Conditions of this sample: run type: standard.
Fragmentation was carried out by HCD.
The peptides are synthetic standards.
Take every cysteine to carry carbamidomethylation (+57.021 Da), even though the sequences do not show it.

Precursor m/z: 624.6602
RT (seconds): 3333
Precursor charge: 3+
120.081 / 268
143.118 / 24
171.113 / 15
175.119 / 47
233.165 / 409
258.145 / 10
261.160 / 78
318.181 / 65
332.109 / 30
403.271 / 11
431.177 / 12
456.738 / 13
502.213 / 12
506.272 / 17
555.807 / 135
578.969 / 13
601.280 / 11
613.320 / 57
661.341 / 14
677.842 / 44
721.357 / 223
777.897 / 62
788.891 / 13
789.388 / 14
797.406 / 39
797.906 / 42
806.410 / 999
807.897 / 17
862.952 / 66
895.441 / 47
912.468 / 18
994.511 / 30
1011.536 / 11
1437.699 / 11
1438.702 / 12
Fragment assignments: {"120.08": "imm(F)", "143.12": "IG-CO internal", "171.11": "IG internal", "175.12": "y(1)", "233.17": "a(2)", "258.15": "GLS internal", "261.16": "b(2)", "318.18": "b(3)", "332.11": "SED internal", "431.18": "SEDV internal", "456.74": "y(7)²⁺", "506.27": "y(8)²⁺", "555.81": "y(9)²⁺", "613.32": "y(10)²⁺", "661.34": "y(5)-NH3", "677.84": "y(11)²⁺", "721.36": "y(12)²⁺", "777.90": "y(13)²⁺", "797.41": "y(14)-H2O²⁺", "797.91": "y(14)-H2O²⁺ 13C", "806.41": "y(14)²⁺", "862.95": "y(15)²⁺", "895.44": "y(7)-NH3", "912.47": "y(7)", "994.51": "y(8)-NH3", "1011.54": "y(8)"}
Putative IDs:
1) FIGLSEDVVSFFARER (very high)
Modified residues: none
Elemental formula: C86H130N22O25
Backbone bonds with an ion: 10 of 15
Residues the ladder does not order: S10-E15